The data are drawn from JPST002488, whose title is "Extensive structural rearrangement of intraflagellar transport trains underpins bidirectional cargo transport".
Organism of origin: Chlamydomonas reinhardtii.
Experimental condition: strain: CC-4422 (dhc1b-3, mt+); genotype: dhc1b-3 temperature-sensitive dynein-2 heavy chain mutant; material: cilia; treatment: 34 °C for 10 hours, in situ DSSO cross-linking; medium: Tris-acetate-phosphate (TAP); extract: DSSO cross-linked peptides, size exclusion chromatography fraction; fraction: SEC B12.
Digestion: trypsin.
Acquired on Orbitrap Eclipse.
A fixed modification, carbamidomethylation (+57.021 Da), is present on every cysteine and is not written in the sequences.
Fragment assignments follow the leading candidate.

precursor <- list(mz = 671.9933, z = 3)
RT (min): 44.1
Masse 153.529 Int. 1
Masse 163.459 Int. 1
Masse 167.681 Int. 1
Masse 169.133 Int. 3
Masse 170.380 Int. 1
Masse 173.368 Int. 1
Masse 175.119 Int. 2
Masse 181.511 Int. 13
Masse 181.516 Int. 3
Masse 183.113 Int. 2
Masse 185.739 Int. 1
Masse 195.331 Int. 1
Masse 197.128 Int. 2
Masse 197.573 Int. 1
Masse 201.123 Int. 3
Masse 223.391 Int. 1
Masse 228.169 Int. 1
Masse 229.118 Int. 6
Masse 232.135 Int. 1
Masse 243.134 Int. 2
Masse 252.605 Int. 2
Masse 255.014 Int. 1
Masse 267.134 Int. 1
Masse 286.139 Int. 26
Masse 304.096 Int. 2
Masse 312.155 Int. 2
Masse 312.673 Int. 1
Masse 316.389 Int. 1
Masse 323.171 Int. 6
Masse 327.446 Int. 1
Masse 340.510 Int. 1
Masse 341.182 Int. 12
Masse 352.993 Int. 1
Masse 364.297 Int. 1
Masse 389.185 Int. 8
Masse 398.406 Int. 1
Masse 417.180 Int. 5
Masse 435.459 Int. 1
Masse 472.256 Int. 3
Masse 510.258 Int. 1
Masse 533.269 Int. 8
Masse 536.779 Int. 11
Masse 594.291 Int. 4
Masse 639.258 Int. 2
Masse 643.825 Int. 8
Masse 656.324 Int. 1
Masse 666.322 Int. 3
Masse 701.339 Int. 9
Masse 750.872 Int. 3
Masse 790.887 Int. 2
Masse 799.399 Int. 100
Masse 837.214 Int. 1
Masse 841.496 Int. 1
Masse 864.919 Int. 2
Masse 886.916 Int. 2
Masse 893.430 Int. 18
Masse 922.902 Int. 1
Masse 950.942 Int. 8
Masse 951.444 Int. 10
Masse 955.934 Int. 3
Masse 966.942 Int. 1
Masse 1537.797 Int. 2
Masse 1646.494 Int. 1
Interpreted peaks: 799.399 -> y(14)++; 286.139 -> b(3); 893.430 -> y(16)++; 536.779 -> y(9)++; 951.444 -> y(17)++ isotope; 701.339 -> y(12)++; 389.185 -> a(4); 643.825 -> y(11)++; 950.942 -> y(17)++; 229.118 -> b(2); 417.180 -> b(4); 594.291 -> y(10)++; 750.872 -> y(13)++; 472.256 -> y(8)++; 201.123 -> a(2); 666.322 -> precursor-NH3+++; 169.133 -> PV-CO internal; 864.919 -> y(15)++; 175.119 -> y(1); 304.096 -> DGM internal; 197.128 -> PV internal; 790.887 -> y(14)-NH3++; 312.155 -> PVD internal
Best match: LDGMPVDVDEREQANVAR, 0.99
Modified residues: none; Formula: C82H136N26O31S; Theoretical neutral mass: 2012.9586 Da; Precursor error: -0.2 ppm; Backbone bonds with an ion: 11 of 17; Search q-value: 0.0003; Protein match: Dynein axonemal light chain 1 (LC1, Q9XHH2); Residues: 179-196; Taxon: Chlamydomonas reinhardtii; Stretches of unproven order: R11-A17